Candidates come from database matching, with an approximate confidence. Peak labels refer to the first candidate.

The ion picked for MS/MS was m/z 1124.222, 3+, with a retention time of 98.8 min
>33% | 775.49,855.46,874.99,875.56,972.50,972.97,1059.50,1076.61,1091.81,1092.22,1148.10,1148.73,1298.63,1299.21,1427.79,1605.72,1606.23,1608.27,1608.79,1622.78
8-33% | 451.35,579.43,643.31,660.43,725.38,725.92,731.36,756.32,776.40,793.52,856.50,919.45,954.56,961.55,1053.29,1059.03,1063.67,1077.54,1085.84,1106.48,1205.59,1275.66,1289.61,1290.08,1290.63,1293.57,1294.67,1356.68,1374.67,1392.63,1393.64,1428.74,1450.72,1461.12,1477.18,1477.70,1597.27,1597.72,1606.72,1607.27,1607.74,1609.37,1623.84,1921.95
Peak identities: none made
Peptide matches: not identified

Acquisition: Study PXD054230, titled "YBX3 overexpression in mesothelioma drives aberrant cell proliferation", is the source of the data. Sample organism: Homo sapiens. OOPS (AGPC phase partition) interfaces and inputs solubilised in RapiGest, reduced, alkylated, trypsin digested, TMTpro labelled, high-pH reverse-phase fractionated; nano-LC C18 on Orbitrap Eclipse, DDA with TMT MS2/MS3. Recorded for this sample: material: cultured cells; mixed conditions: mesothelioma patient-derived cell lines 7T, 8T, 13T and healthy primary control cells. The proteins underwent trypsin digestion. Fragmentation type: CID. Fragments were measured at unit resolution, so match them within 0.5 m/z.